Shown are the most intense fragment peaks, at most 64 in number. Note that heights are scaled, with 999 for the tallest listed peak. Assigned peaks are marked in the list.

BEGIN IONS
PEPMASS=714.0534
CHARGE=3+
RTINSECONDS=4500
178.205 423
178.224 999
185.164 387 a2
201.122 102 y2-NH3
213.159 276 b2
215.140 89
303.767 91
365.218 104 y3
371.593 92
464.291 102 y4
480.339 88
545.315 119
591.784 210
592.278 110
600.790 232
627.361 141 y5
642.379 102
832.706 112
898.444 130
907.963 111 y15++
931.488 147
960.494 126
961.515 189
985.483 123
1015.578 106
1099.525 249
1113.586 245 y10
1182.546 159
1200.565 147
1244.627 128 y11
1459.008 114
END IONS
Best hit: VLIAQEK(+114.04)MATNTVYVFAK [90%]
Modifications: a diglycine remnant of ubiquitin on K7
Monoisotopic mass: 2139.1398 Da
Intensity explained: 28%
From protein: DNA-directed RNA polymerase II subunit RPB2 (POLR2B, P30876)
Species: Homo sapiens
Residues whose order the peaks leave open: V1-L2, A4-K7, A9-V13, F16-K18

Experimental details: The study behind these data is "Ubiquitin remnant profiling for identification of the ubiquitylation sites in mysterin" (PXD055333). Sample: Homo sapiens. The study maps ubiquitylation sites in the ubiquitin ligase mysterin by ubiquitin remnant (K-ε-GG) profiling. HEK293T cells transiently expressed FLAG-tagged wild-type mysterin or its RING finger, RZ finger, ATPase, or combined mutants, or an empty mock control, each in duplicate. The proteins were cleaved with trypsin. Instrument = Orbitrap Fusion Lumos; fragmentation = HCD.